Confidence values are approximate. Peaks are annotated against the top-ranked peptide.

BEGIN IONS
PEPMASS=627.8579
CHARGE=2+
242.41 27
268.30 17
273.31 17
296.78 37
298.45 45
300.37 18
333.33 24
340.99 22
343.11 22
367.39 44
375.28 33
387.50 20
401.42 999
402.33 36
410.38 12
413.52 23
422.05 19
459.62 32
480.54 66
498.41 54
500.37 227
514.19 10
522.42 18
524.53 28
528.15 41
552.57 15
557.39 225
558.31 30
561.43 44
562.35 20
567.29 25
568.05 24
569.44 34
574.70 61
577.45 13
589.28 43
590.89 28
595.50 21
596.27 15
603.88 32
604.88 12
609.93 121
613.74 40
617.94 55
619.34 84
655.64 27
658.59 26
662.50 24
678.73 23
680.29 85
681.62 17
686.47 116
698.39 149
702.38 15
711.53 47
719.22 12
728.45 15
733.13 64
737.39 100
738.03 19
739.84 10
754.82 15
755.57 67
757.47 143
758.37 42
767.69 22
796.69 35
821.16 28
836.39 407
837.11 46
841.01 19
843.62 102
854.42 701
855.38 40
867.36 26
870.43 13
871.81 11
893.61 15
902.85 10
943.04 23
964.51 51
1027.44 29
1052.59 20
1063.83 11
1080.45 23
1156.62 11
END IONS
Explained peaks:
y3 +PER	401.42
y4 +V	500.37
y5 +G	557.39
y6 +E	686.47
y7 +A	757.47
b5	498.41
b6 +A	569.44
b7 +E	698.39
b8 +G	755.57
b9 +V	854.42
b4-H2O	367.39
b5-H2O	480.54
b8-H2O	737.39
y3 13C	402.33
y5 13C	558.31
y7 13C	758.37
b9 13C	855.38
Top candidate: SIALIAEGVPER - very high, 99%
Modifications: none
Formula: C55H95N15O18
Calculated monoisotopic mass: 1253.6980 Da
Intensity explained: 56%
Cleavages seen: 5 of 11
Taxon: Serendipita vermifera
Precursor neutral mass: 1253.701 Da

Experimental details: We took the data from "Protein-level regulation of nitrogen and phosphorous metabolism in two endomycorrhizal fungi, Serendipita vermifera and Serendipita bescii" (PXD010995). Derived from Serendipita vermifera MAFF 305830. Digestion of the proteins employed trypsin. Low-resolution MS/MS; allow 0.5 m/z on fragment masses.